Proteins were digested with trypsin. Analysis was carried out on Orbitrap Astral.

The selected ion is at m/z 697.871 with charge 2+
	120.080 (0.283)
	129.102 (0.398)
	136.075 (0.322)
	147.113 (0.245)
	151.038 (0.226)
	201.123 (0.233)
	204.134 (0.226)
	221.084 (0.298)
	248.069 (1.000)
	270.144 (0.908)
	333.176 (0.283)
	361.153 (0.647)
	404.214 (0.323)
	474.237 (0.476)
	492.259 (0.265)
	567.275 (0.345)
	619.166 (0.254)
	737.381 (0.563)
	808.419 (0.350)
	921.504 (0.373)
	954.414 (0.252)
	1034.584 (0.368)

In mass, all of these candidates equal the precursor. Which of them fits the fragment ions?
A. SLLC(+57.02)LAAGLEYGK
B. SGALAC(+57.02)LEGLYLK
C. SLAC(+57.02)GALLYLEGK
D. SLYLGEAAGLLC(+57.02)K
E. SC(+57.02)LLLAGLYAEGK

SC(+57.02)LLLAGLYAEGK, option E. Per candidate, the matched b and y ions number 7 for A, 1 for B, 4 for C, 2 for D and 12 for E.

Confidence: 0.99
Fragment matches: 248.069 [b2], 361.153 [b3], 737.381 [y7], 474.237 [b4], 129.102 [y1-H2O], 921.504 [y9], 1034.584 [y10], 808.419 [y8], 567.275 [y5], 404.214 [y4], 136.075 [Imm-Y], 333.176 [y3], 147.113 [y1], 204.134 [y2]